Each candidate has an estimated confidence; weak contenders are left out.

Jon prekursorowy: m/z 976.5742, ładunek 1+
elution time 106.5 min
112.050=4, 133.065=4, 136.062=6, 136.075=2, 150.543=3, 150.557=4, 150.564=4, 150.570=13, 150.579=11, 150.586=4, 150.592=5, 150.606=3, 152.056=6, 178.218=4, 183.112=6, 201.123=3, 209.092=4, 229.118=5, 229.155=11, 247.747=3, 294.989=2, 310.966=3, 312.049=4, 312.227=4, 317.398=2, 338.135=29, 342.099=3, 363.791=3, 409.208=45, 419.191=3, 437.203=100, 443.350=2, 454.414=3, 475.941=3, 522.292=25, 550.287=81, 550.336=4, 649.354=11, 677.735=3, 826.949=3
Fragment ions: 437.203 b4, 550.287 b5, 409.208 a4, 338.135 b3, 522.292 a5, 649.354 b6, 229.155 y2, 229.118 internal EV, 312.227 internal VIV, 209.092 b2, 201.123 internal EV-CO, 419.191 b4-H2O
Top candidate: [Gln->pyro-Glu]-QPEVIVVPL [firm]
PTMs: cyclisation to pyroglutamate on the N-terminus
Calculated mass: 975.5641 Da
Explained intensity: 73%
Backbone bonds with an ion: 6 of 8
From protein: Sorbin and SH3 domain-containing protein 1 (SORBS1, Q9BX66)
Protein positions: 156-164
Taxon: Homo sapiens
Precursor neutral mass: 975.567 Da
Order taken from the database: Q1-P2, P8-L9

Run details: The sample derives from Homo sapiens. Sample details: extract: HLA-I bound peptides (immunoprecipitation). The peptides were not produced by a protease digestion step. The measurements used Orbitrap Fusion Lumos as the mass spectrometer and HCD for fragmentation.